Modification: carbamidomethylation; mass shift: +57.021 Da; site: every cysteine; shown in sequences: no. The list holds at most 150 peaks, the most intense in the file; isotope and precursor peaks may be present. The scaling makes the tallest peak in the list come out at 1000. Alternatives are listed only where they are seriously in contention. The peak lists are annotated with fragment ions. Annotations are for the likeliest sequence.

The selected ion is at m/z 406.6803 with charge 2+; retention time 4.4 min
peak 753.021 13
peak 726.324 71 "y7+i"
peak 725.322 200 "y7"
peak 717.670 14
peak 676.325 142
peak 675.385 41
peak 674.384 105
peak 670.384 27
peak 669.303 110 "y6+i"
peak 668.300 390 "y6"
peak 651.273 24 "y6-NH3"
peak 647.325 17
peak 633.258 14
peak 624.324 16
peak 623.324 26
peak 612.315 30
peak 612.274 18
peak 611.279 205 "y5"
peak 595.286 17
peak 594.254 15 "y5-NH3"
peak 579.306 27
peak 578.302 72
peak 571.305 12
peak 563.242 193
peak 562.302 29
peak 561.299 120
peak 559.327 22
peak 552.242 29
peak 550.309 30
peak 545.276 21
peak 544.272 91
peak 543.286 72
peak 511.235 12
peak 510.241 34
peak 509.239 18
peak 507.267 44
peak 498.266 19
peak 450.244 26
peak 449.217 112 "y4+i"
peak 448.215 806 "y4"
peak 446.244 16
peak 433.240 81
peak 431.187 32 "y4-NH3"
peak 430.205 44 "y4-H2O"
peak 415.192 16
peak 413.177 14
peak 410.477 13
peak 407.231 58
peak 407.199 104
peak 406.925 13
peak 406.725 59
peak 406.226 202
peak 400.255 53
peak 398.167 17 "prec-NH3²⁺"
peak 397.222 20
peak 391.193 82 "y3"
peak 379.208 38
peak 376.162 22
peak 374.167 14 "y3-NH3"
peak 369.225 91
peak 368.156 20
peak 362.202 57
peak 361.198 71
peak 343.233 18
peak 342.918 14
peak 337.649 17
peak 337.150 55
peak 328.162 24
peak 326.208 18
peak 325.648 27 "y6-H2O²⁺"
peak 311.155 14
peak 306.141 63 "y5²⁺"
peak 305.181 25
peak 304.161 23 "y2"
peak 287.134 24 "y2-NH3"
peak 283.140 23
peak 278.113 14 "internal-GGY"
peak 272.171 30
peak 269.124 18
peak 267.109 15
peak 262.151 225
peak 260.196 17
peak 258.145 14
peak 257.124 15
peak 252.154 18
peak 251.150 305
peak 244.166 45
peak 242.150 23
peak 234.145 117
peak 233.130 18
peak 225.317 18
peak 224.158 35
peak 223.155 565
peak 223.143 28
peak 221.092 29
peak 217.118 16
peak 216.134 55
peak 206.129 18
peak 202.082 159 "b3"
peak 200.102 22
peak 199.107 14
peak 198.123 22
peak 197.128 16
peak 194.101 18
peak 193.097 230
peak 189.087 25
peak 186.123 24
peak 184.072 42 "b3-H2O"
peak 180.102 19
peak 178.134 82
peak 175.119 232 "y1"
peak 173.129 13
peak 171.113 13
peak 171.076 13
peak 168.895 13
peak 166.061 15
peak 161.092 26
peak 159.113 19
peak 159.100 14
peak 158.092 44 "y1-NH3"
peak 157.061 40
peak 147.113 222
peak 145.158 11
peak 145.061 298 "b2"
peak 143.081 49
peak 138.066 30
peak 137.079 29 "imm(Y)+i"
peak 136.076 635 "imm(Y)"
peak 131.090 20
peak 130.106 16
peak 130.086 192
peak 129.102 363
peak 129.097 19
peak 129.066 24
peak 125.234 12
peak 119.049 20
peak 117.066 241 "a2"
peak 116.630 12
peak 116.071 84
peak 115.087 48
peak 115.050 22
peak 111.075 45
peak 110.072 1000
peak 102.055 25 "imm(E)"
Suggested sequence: SGGYGSER
Estimated confidence: 0.99
Mods: none
Elemental formula: C32H49N11O14
Error: +0.0 ppm
Matched intensity: 36%
Bonds covered: 7 of 7
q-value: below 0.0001
Neutral mass: 811.346 Da
Stretches of unproven order: none
Likely interfering peptide: HIQAGASK (2+), giving 147.11 y1, 234.15 y2, 251.15 b2, 305.18 y3, 362.20 y4, 379.21 b3, 433.24 y5, 450.24 b4, 507.27 b5, 561.30 y6, 578.30 b6, 674.38 y7

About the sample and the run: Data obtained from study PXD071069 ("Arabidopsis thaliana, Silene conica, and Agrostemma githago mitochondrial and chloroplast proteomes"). Experimental condition: organism: Arabidopsis thaliana; strain: Col-0; material: purified chloroplasts from rosette leaves; time: about 9 weeks after sowing; medium: potting mix, short day (10 h light); extract: PreOmics iST lysis, S-trap tryptic digest. Peptides were produced with trypsin as the protease. Spectra were acquired by HCD fragmentation; the instrument was Q Exactive HF.